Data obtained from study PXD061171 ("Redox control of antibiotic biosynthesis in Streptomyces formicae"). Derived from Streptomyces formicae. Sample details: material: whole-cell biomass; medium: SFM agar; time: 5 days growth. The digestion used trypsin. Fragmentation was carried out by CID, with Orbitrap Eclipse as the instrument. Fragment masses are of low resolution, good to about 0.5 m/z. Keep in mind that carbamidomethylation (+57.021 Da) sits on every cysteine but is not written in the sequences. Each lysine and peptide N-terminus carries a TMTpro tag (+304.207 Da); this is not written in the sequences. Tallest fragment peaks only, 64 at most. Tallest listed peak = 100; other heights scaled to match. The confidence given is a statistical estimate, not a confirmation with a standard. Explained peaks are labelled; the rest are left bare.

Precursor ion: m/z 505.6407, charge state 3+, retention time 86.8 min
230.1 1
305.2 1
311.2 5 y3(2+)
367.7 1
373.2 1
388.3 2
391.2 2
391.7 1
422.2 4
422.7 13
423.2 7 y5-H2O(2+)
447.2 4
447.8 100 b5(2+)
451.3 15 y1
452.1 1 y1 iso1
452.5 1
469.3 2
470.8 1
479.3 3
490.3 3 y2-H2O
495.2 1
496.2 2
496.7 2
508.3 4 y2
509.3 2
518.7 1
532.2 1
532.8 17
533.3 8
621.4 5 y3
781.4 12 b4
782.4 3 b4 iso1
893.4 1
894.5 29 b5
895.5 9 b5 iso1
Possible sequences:
1) EFAELLGK	99%
PTMs: only the fixed ones | Chemical formula: C58[13C]14H117N11[15N]4O19 | Organism: Streptomyces formicae | Order not shown by the fragments: E1-E4